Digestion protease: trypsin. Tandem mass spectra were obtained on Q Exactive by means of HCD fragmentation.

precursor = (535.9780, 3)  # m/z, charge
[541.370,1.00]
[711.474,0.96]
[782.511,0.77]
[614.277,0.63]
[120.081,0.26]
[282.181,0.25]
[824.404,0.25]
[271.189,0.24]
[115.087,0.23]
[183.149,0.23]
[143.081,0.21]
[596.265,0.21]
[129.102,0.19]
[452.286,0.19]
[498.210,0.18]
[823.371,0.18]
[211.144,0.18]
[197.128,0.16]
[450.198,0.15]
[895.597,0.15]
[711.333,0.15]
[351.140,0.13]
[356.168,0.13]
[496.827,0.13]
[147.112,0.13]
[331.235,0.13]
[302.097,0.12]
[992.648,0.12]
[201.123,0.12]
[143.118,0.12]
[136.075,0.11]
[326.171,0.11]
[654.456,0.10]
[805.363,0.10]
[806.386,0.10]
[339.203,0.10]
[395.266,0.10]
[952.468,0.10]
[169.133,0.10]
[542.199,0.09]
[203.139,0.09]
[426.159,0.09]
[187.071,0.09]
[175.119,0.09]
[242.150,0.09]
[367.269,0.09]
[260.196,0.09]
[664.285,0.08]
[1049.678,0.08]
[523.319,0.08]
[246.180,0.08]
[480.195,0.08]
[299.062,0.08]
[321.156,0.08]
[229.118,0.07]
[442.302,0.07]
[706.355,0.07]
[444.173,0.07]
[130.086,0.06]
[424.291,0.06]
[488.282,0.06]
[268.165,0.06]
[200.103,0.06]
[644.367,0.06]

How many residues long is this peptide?
17 residues in total.

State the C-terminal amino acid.
Lysine, written K.

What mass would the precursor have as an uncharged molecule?
Computed: 1604.912 Da. Method: (m/z − 1.00728) × 3.

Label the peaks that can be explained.
147.11 y1
260.20 y2
331.24 y3
541.37 y5
271.19 y5 2+
654.46 y6
711.47 y7
782.51 y8
895.60 y9
992.65 y10
496.83 y10 2+
1049.68 y11
143.08 b2
200.10 b3
444.17 b5
614.28 b7
711.33 b8
824.40 b9
952.47 b11
129.10 y1-H2O
130.09 y1-NH3
426.16 b5-H2O
596.27 b7-H2O
115.09 a2
183.15 int(PL-CO)
187.07 int(GE)
201.12 int(DL-CO)
211.14 int(PL)
229.12 int(DL)
242.15 int(LAG)
268.17 int(LGP)
282.18 int(PLA)
302.10 int(GED)
339.20 int(GPLA)
395.27 int(LPLA)
452.29 int(PLAGL)

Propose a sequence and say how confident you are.
* AAGEDLGPLAGLPLAIK (very high, 99%)

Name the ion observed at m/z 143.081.
The ion b2 gives the peak at m/z 143.081; it corresponds to the first 2 residues (AA), charge 1+.

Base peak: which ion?
Ion: y5. m/z: 541.370. Corresponds to the last 5 residues (PLAIK), charge 1+.

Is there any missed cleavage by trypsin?
None were missed.

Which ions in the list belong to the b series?
b2, b3, b5, b7, b8, b9 and b11.